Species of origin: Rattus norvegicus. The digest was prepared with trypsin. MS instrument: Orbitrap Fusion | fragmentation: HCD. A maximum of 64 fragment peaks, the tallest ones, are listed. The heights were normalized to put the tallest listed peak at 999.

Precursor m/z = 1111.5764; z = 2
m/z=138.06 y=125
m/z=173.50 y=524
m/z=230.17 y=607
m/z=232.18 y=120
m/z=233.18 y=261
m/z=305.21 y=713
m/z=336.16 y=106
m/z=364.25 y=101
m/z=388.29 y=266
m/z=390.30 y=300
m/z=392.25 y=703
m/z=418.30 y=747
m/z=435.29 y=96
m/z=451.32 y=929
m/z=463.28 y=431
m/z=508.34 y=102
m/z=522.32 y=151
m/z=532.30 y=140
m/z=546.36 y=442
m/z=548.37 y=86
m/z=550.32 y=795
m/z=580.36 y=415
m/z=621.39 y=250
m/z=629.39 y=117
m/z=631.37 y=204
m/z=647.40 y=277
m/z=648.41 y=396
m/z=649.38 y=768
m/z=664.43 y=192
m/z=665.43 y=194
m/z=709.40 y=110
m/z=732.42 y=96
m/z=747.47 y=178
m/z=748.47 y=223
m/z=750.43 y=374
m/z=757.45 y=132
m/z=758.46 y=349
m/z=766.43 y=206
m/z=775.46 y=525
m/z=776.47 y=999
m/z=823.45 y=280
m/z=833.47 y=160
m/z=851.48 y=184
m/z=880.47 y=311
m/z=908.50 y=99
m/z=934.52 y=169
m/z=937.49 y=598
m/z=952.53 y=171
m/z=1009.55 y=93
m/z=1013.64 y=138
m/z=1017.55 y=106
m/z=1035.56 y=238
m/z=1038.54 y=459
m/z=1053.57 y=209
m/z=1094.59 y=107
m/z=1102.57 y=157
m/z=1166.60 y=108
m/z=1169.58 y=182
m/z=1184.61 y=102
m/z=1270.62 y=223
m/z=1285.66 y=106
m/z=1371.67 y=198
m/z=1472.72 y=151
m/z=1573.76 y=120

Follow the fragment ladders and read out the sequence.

Taking the precursor at m/z 1111.5764 with its charge of 2+, we get a neutral mass of 2221.138 Da.

y series (read from the C-terminus; start 19.018, water plus a proton):
y1 451.32: +432.30 = K(+304.21)
y2 580.36: +129.04 = E
y3 709.40: +129.04 = E
y4 766.43: +57.03 = G
y5 823.45: +57.02 = G
y6 880.47: +57.02 = G
y7 937.49: +57.02 = G
y8 1038.54: +101.05 = T
y9 1169.58: +131.04 = M
y10 1270.62: +101.04 = T
y11 1371.67: +101.05 = T
y12 1472.72: +101.05 = T
y13 1573.76: +101.04 = T
Final y -> MH+: 648.39 = a stretch of undetermined residues

b ladder, starting at 1.007 for a proton, read from the N-terminus:
b1 392.25: +391.24 = S with the terminal +304.21
b2 463.28: +71.03 = A
b3 550.32: +87.04 = S
b4 649.38: +99.06 = V
b5 750.43: +101.05 = T
b6 851.48: +101.05 = T
b7 952.53: +101.05 = T
b8 1053.57: +101.04 = T
b9 1184.61: +131.04 = M
b10 1285.66: +101.05 = T

The matching sequence is (+304.21)-SASVTTTTMTGGGGEEK(+304.21), which has a calculated mass of 2221.139 Da.

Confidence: very strong
Peak labels:
y1 451.32
y2 580.36
y3 709.40
y4 766.43
y5 823.45
y6 880.47
y7 937.49
y8 1038.54
y9 1169.58
y10 1270.62
y11 1371.67
y12 1472.72
y13 1573.76
b1 392.25
b2 463.28
b3 550.32
b4 649.38
b5 750.43
b6 851.48
b7 952.53
b8 1053.57
b9 1184.61
b10 1285.66
b3-H2O 532.30
b4-H2O 631.37
b5-H2O 732.42
b6-H2O 833.47
b7-H2O 934.52
b8-H2O 1035.56
b9-H2O 1166.60
a1 364.25
a2 435.29
a3 522.32
a4 621.39
precursor-H2O^2 1102.57
tag ion 305.21